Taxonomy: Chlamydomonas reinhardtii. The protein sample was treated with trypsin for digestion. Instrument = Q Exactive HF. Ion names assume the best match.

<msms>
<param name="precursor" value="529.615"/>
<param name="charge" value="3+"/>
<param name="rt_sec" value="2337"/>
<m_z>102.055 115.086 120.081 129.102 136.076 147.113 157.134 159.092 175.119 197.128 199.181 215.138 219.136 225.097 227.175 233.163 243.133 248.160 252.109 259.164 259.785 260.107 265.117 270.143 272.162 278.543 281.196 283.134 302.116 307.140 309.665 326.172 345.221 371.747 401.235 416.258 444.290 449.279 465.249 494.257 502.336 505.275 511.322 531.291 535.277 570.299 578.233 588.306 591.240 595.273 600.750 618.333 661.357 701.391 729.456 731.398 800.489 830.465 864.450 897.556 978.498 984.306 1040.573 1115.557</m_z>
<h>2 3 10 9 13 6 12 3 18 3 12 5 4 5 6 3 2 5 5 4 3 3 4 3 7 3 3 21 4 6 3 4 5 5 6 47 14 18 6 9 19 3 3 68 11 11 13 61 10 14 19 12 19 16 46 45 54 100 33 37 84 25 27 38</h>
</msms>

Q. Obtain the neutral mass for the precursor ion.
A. Taking the proton mass 1.00728 off the m/z and then multiplying by 3 gives 1585.823 Da.

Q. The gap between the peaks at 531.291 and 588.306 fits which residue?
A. It works out to 57.015, which fits glycine (G) (residue mass 57.021).

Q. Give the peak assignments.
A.
m/z 978.498: y9
m/z 531.291: y5
m/z 588.306: y6
m/z 416.258: y4
m/z 1115.557: y10
m/z 864.450: y8
m/z 175.119: y1
m/z 701.391: y7
m/z 136.076: Y immonium
m/z 157.134: a2
m/z 570.299: y6-H2O
m/z 272.162: b3
m/z 401.235: int. LSLS
m/z 345.221: y3

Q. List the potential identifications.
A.
- ALSLSHNYLGDAGLR 99%